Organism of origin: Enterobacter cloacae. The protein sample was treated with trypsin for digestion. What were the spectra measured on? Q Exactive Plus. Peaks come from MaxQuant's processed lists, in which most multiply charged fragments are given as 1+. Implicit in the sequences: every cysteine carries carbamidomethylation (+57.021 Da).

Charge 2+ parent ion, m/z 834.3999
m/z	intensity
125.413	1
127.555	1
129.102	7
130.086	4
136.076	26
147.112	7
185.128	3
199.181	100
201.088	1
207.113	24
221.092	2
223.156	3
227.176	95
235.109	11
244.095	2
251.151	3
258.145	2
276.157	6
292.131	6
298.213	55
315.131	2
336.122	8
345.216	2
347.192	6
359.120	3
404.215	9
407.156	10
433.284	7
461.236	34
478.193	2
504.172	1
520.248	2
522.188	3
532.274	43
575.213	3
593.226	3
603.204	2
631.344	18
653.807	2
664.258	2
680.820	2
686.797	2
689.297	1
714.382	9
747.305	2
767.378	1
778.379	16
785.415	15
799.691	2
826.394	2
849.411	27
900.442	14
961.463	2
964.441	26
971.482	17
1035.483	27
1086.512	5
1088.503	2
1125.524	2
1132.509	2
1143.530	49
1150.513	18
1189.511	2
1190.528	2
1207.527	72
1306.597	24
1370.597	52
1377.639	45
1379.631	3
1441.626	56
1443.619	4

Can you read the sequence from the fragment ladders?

The neutral mass of the precursor (m/z 834.3999, 2+) is 1666.785 Da.

y ions in order from the C-terminus, measured from water plus a proton (19.018):
y1 147.112: +128.094 = K
y2 276.157: +129.045 = E
y3 347.192: +71.035 = A
y4 404.215: +57.023 = G
y5 461.236: +57.021 = G
y6 532.274: +71.038 = A
y7 631.344: +99.070 = V
y8 778.379: +147.035 = M(+15.99)
y9 849.411: +71.032 = A
y10 964.441: +115.030 = D
y11 1035.483: +71.042 = A
y12 1150.513: +115.030 = D
y13 1207.527: +57.014 = G
y14 1370.597: +163.070 = Y
y15 1441.626: +71.029 = A
Delta (MH+ - last y): 226.17 = a mass that would fit L/I + L/I

Stepping through the b ions from the N-terminus, beginning from a proton (1.007):
b2 227.176: +226.169 = a mass that would fit L/I + L/I
b3 298.213: +71.037 = A

Reading, N- to C-terminus: [226.169]AYGDADAM(+15.99)VAGGAEK (unresolved stretches are given as masses).

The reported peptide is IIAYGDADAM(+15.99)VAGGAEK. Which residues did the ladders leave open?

The gap of 226.169 is II, calculated 226.168.
The whole peptide comes to 1666.787 Da, against 1666.785 measured.

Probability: 99%
What each peak is: y1-H2O 129.10, y1-NH3 130.09, imm Y 136.08, y1 147.11, internal IA 185.13, a2 199.18, internal AE 201.09, internal AY-CO 207.11, internal YG 221.09, b2 227.18, internal AY 235.11, internal GDA 244.10, y2-H2O 258.15, y2 276.16, internal AYG 292.13, b3 298.21, internal GGAE 315.13, internal YGD 336.12, y3 347.19, internal GDAD 359.12, y4 404.22, internal AYGD 407.16, y5 461.24, y6 532.27, y7 631.34, y8-CH4SO 714.38, y8 778.38, y9-CH4SO 785.42, y9 849.41, y10-CH4SO 900.44, y10 964.44, y11-CH4SO 971.48, y11 1035.48, y12-CH4SO 1086.51, y12-H2O 1132.51, y13-CH4SO 1143.53, y12 1150.51, y13-H2O 1189.51, y13 1207.53, y14-CH4SO 1306.60, y14 1370.60, y15-CH4SO 1377.64, y15 1441.63